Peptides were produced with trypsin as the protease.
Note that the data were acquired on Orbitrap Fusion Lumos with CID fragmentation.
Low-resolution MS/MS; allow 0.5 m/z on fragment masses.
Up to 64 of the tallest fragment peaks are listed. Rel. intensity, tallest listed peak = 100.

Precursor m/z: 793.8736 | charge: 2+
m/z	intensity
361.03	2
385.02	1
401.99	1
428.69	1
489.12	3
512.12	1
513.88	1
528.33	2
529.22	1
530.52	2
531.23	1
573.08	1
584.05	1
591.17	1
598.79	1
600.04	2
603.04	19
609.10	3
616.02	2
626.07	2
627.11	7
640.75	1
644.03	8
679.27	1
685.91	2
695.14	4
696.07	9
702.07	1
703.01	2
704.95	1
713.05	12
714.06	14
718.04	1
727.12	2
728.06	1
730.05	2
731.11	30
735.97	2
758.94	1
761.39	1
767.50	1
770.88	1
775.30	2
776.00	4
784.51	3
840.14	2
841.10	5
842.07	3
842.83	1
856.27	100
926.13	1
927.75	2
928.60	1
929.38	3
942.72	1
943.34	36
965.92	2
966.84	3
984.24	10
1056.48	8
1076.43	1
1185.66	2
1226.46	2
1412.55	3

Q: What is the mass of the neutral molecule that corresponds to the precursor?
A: 1585.733 Da, the result of (m/z minus 1.00728) times 2.

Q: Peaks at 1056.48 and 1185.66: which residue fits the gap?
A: Peak-to-peak difference 129.18; matches glutamate (E), residue mass 129.04.

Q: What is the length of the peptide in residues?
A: It contains 15 residues.

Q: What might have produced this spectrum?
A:
1. DNGDELSPGVNQSVR (99%)

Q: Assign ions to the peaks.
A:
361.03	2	unknown
385.02	1	unknown
401.99	1	unknown
428.69	1	unknown
489.12	3	y4
512.12	1	unknown
513.88	1	unknown
528.33	2	unknown
529.22	1	unknown
530.52	2	unknown
531.23	1	unknown
573.08	1	unknown
584.05	1	unknown
591.17	1	unknown
598.79	1	unknown
600.04	2	unknown
603.04	19	y5
609.10	3	unknown
616.02	2	unknown
626.07	2	b6-18
627.11	7	b6-17
640.75	1	unknown
644.03	8	b6
679.27	1	unknown
685.91	2	unknown
695.14	4	unknown
696.07	9	unknown
702.07	1	unknown
703.01	2	unknown
704.95	1	unknown
713.05	12	b7-18
714.06	14	b7-17
718.04	1	unknown
727.12	2	unknown
728.06	1	unknown
730.05	2	unknown
731.11	30	b7
735.97	2	unknown
758.94	1	unknown
761.39	1	unknown
767.50	1	unknown
770.88	1	unknown
775.30	2	unknown
776.00	4	unknown
784.51	3	unknown
840.14	2	unknown
841.10	5	unknown
842.07	3	unknown
842.83	1	unknown
856.27	100	y8
926.13	1	unknown
927.75	2	unknown
928.60	1	unknown
929.38	3	unknown
942.72	1	unknown
943.34	36	y9
965.92	2	unknown
966.84	3	unknown
984.24	10	b10
1056.48	8	y10
1076.43	1	unknown
1185.66	2	y11
1226.46	2	b12
1412.55	3	b14

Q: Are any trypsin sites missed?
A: Zero.